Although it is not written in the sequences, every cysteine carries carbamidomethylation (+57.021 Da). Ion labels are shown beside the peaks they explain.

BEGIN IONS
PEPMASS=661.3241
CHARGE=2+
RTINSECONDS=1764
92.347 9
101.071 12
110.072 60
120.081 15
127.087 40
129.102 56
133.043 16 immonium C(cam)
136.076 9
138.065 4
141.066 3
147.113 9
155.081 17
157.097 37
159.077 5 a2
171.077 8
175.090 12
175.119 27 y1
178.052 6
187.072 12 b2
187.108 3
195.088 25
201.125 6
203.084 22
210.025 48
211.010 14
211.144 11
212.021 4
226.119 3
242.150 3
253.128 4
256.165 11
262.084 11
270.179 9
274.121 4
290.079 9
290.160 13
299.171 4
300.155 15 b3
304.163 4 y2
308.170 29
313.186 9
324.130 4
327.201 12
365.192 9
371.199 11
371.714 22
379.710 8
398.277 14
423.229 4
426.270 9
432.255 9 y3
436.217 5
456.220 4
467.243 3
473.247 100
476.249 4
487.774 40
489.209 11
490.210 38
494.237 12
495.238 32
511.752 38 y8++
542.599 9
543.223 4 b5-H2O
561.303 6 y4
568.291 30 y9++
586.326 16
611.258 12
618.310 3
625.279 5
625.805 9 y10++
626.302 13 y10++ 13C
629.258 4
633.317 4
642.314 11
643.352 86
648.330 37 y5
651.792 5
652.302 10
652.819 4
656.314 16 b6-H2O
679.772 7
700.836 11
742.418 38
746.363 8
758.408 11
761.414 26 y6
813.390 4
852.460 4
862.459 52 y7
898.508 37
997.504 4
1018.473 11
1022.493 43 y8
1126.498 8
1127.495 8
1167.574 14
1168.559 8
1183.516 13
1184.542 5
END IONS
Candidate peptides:
1. ADICTLSEKER [0.99]
Chemical formula: C53H92N16O21S; Error: -0.5 ppm; Matched intensity: 23%; Backbone bonds with an ion: 10 of 10; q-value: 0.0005; Protein match: Albumin (ALB, P02768); Position in protein: 535-545; Taxon: Homo sapiens

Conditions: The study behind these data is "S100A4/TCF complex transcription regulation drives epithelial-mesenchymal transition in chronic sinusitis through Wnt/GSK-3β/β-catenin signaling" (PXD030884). Organism of origin: Homo sapiens. Experimental condition: material: nasal mucosa tissue; clinical group: chronic rhinosinusitis. The protease used was trypsin. Acquired on Q Exactive HF with HCD.